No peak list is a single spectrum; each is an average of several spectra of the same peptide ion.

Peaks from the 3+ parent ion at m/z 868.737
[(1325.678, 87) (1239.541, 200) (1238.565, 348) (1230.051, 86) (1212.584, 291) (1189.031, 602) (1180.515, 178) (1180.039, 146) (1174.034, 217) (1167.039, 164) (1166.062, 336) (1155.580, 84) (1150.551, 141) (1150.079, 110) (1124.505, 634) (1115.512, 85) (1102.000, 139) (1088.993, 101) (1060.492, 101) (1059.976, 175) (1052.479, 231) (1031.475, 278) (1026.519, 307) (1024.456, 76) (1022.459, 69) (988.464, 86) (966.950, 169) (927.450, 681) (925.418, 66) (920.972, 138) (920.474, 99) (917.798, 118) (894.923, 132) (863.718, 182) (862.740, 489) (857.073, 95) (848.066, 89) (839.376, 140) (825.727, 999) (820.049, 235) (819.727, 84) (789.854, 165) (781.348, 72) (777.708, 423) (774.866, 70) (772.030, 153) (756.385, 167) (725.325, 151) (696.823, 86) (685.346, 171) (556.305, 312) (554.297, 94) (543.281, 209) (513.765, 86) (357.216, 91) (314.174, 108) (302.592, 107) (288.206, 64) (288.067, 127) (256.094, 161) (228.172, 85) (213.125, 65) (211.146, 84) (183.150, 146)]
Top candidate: KVEADC[+305.0682]RATLGEVGNAEHMLR
Match confidence: 0.99
Mods: glutathionylation on C6 | Taxon: Escherichia coli | Order not fixed by the main ion series: C6-T9, G14-N15, H18-M19, L20-R21
Peaks accounted for: 211.15: b2-NH3 | 228.17: b2 | 288.21: y2 | 357.22: b3 | 513.77: y9^2 | 543.28: b5 | 556.31: y4 | 685.35: y5 | 696.82: b10^2 | 725.33: b11^2 | 756.39: y6 | 781.35: b12-NH3^2 | 789.85: b12^2 | 839.38: b13^2 | 862.74: parent-H2O^3 | 927.45: y8 | 1022.46: y16-H2O^2 | 1026.52: y9 | 1031.48: y16^2 | 1088.99: y17^2 | 1115.51: y18-H2O^2 | 1124.51: y18^2 | 1155.58: y10 | 1180.04: y19-H2O^2 | 1180.52: y19-NH3^2 | 1189.03: y19^2 | 1212.58: y11 | 1230.05: y20-NH3^2 | 1238.57: y20^2 | 1325.68: y12

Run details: The sample analysed here came from Escherichia coli. Fragmentation: HCD.